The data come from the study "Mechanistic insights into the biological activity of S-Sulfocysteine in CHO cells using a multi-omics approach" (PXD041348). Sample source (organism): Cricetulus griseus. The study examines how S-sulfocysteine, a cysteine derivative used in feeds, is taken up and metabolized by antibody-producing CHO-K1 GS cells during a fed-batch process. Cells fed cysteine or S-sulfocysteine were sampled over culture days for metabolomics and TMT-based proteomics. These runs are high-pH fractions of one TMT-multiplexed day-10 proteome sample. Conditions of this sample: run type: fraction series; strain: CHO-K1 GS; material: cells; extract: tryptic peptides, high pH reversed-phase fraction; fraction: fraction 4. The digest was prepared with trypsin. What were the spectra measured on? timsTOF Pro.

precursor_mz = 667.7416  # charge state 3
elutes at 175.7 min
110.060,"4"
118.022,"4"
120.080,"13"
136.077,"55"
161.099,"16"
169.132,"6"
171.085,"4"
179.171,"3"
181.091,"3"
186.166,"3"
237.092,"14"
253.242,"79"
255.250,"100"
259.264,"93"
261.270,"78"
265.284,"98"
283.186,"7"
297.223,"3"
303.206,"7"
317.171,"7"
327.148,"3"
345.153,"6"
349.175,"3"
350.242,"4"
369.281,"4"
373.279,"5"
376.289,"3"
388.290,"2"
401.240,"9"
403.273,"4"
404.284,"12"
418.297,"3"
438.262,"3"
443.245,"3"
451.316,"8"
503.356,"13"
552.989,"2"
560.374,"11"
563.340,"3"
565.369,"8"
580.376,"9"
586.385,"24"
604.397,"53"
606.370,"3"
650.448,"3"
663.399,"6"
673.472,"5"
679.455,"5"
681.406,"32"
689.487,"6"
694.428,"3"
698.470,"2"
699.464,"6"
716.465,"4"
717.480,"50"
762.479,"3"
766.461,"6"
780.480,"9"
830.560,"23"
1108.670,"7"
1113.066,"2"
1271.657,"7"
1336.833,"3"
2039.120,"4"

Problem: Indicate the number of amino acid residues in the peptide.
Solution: 12 residues in total.

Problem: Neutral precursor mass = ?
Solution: Result 2000.203 Da; calc: (m/z − 1.00728) × 3.

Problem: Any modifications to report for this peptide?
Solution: Yep: a TMTpro tag on the N-terminus and a TMTpro tag on K12.

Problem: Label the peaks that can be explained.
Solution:
ion	m/z
y1	451.316
y3	681.406
y4	780.480
b1	404.284
b2	503.356
b3	604.397
b4	717.480
b5	830.560
b7	1108.670
y2-NH3	563.340
y3-H2O	663.399
y4-H2O	762.479
b3-H2O	586.385
b4-H2O	699.464
a1	376.289
a4	689.487
int. LVTE	443.245
immonium Y	136.077

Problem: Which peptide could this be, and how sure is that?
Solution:
1. [TMTpro]-VVTLLYDLVTEK[TMTpro] (99%)

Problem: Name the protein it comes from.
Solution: Nucleotide exchange factor SIL1 (Sil1, A0A9J7FE92), residues 386 to 397; the same sequence is also encoded elsewhere (other genes: 2).

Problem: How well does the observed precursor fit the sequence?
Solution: The theoretical m/z is 667.7424, which gives an error of -1.3 ppm.

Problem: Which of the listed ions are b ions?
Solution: b1, b2, b3, b4, b5 and b7.

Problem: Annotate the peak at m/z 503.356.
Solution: That's b2 at m/z 503.356, in other words the first 2 residues (VV), charge 1+.